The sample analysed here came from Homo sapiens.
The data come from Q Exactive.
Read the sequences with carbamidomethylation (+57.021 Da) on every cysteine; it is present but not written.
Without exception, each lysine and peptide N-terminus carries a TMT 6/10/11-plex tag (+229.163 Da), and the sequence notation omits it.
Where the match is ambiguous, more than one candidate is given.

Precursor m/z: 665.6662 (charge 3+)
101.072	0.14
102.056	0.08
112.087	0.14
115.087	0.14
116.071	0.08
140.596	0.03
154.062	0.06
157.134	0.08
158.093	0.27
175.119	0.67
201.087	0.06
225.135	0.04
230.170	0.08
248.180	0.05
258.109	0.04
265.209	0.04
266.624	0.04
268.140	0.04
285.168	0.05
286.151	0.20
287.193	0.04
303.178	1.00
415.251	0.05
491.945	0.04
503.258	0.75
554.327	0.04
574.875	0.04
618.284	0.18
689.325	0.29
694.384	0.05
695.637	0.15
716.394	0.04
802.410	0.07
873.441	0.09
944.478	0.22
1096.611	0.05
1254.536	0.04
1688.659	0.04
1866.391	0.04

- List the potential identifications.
  1) GQRAS[Phospho]LEAAIADAEQR	0.99

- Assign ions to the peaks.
  101.072 = imm. Q; 102.056 = imm. E; 112.087 = imm. R-NH3; 158.093 = y1-NH3; 175.119 = y1; 201.087 = int(EA); 230.170 = whole tag; 258.109 = int(EQ); 285.168 = y2-H2O; 286.151 = y2-NH3; 287.193 = b1; 303.178 = y2; 415.251 = b2; 503.258 = y4; 554.327 = b3-NH3; 618.284 = y5; 689.325 = y6; 802.410 = y7; 873.441 = y8; 944.478 = y9

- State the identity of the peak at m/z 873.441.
  For m/z 873.441, the assignment is y8: the last 8 residues (AIADAEQR), charge 1+.

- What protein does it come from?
  Keratin, type II cytoskeletal 8 (KRT8, P05787), residues 326 to 341.